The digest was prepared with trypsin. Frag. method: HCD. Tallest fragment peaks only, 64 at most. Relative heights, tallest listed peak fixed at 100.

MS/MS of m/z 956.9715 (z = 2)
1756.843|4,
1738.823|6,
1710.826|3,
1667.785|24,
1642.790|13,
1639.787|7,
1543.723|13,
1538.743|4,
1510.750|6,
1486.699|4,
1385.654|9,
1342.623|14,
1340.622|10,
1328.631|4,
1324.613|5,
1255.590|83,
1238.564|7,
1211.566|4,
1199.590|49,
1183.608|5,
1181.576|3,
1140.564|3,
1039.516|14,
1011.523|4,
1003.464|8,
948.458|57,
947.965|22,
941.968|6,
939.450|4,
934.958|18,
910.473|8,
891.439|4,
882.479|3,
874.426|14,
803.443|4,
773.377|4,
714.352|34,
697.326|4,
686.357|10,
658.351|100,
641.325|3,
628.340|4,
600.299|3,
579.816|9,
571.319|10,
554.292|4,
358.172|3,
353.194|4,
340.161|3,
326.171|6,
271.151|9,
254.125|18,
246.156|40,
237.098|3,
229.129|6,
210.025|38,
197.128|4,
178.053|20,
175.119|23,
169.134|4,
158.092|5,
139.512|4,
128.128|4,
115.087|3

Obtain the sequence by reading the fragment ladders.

The precursor at m/z 956.9715 with charge 2+ has a neutral mass of 1911.928 Da.

y ions, from the C-terminus, starting at water plus a proton (19.018):
y1 175.119: +156.101 = R
y2 246.156: +71.037 = A
y? 571.319: +325.163 = an unresolved gap
y? 658.351: +87.032 = S
y? 773.377: +115.026 = D
y? 874.426: +101.049 = T
y? 1003.464: +129.038 = E
y? 1199.590: +196.126 = a gap (could be P + V, in either order)
y? 1328.631: +129.041 = E
y? 1385.654: +57.023 = G
y? 1486.699: +101.045 = T
y? 1543.723: +57.024 = G
y? 1642.790: +99.067 = V
Whole peptide (MH+) minus the last y ion: 270.15 = a gap (could be N + R, in either order)

With a proton (1.007) as the starting point, the b ladder from the N-terminus reads:
b2 271.151: +270.144 = a gap (could be N + R, in either order)
b? 714.352: +443.201 = an unresolved gap
b? 910.473: +196.121 = a gap (could be P + V, in either order)
b? 1039.516: +129.043 = E
b? 1140.564: +101.048 = T
b? 1255.590: +115.026 = D
b? 1342.623: +87.033 = S
b? 1538.743: +196.120 = a gap (could be P + V, in either order)
b? 1667.785: +129.042 = E
b? 1738.823: +71.038 = A
MH+ minus water minus the last b ion: 156.10 = R

These steps get as far as <270.144>VGTGE<196.121>ETDS<196.120>EAR, leaving the gaps open.

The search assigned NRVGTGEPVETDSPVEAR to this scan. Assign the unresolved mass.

Gap 270.144 -> NR (270.144)
Gap 196.121 -> PV (196.121)
Gap 196.120 -> PV (196.121)
The peptide's calculated mass is 1911.929 Da.

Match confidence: very strong
Fragment matches: 175.12 -> y1 +R; 246.16 -> y2 +A; 571.32 -> y5 +PVE; 658.35 -> y6 +S; 773.38 -> y7 +D; 874.43 -> y8 +T; 1003.46 -> y9 +E; 1199.59 -> y11 +PV; 600.30 -> y11^2+; 1328.63 -> y12 +E; 1385.65 -> y13 +G; 1486.70 -> y14 +T; 1543.72 -> y15 +G; 1642.79 -> y16 +V; 271.15 -> b2 +NR; 714.35 -> b7; 910.47 -> b9 +PV; 1039.52 -> b10 +E; 1140.56 -> b11 +T; 1255.59 -> b12 +D; 1342.62 -> b13 +S; 1538.74 -> b15 +PV; 1667.79 -> b16 +E; 1738.82 -> b17 +A; 158.09 -> y1-NH3; 229.13 -> y2-NH3; 358.17 -> y3-NH3; 554.29 -> y5-NH3; 641.33 -> y6-NH3; 1181.58 -> y11-H2O; 891.44 -> y17-NH3^2+; 254.13 -> b2-NH3; 353.19 -> b3-NH3; 697.33 -> b7-NH3; 1238.56 -> b12-NH3; 1324.61 -> b13-H2O; 686.36 -> a7; 882.48 -> a9; 1011.52 -> a10; 1510.75 -> a15; 1639.79 -> a16; 1710.83 -> a17; 947.97 -> prec-H2O^2+; 948.46 -> prec-NH3^2+; 169.13 -> int PV-CO; 197.13 -> int PV; 326.17 -> int EPV